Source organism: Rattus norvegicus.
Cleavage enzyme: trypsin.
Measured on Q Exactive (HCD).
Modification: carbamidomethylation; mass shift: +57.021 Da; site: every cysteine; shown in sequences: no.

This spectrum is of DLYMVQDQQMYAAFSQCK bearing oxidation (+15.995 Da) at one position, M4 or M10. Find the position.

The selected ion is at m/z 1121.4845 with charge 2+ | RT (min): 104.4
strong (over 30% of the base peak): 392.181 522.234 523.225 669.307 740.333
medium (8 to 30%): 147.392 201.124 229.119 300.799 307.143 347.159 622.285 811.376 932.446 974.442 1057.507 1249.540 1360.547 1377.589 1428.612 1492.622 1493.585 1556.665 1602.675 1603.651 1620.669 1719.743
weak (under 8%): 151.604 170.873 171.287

The location is M10: DLYMVQDQQM(+15.99)YAAFSQCK. When tested against b4 at 523.225, y12 at 1492.622 and y13 at 1620.669, the placement at M10 holds and the placement at M4 does not.

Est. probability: 0.99
Ions assigned:
392.18  b3
522.23  y4
740.33  y6
523.23  b4
669.31  y5
307.14  y2
229.12  b2
811.38  y7
1492.62  y12
1620.67  y13
974.44  y8
1377.59  y11
1428.61  y12-64
1249.54  y10
1603.65  y13-17
201.12  a2
1719.74  y14
622.29  b5
1360.55  y11-17
1602.68  y13-18